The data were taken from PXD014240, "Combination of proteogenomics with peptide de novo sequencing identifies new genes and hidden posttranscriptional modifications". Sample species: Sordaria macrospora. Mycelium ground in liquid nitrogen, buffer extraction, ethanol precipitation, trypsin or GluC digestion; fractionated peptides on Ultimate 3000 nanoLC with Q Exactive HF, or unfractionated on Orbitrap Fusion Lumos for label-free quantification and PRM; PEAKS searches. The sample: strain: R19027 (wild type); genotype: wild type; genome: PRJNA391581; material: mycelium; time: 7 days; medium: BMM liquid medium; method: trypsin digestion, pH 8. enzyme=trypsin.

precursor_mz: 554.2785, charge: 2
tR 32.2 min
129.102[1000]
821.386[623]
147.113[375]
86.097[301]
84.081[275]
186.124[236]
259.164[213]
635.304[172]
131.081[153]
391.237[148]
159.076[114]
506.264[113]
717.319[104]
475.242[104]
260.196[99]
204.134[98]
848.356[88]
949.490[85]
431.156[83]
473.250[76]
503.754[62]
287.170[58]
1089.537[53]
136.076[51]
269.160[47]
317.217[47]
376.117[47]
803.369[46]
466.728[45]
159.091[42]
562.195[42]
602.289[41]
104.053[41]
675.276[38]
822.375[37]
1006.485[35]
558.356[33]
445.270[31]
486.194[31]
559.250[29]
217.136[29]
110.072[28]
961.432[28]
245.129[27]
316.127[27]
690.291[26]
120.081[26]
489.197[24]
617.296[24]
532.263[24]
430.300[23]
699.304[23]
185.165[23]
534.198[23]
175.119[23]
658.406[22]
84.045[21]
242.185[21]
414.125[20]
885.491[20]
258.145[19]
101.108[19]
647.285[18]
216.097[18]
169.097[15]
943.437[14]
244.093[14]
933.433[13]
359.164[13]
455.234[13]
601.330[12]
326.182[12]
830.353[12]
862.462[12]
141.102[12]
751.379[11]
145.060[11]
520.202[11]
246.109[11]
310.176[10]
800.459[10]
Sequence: TGKWEDMLK
Probability: 0.99
Close rivals: nothing close
Calculated mass: 1106.5430 Da | Error: -0.5 ppm | Intensity explained: 81% | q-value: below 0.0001 | Measured neutral mass: 1106.542 Da
Peak annotations: {"y1": 147.113, "y2": 260.196, "y3": 391.237, "y4": 506.264, "y5": 635.304, "y6": 821.386, "y7": 949.490, "y7^2": 475.242, "y8^2": 503.754, "b2": 159.076, "b3": 287.170, "b4": 473.250, "b5": 602.289, "b6": 717.319, "b6^2": 359.164, "b7": 848.356, "b8": 961.432, "y1-H2O": 129.102, "y2-H2O": 242.185, "y5-H2O": 617.296, "y6-H2O": 803.369, "y7-NH3^2": 466.728, "b3-H2O": 269.160, "b4-H2O": 455.234, "b6-H2O": 699.304, "b7-H2O": 830.353, "b8-H2O": 943.437, "a2": 131.081, "internal GK": 186.124, "internal ML-CO": 217.136, "internal ML": 245.129, "internal WE": 316.127, "internal EDM": 376.117, "internal WED": 431.156, "internal EDML": 489.197, "internal KWED": 559.250, "internal WEDM": 562.195, "immonium E-H2O": 84.045, "immonium K-NH3": 84.081, "immonium L/I": 86.097, "immonium K": 101.108, "immonium M": 104.053, "immonium W": 159.091}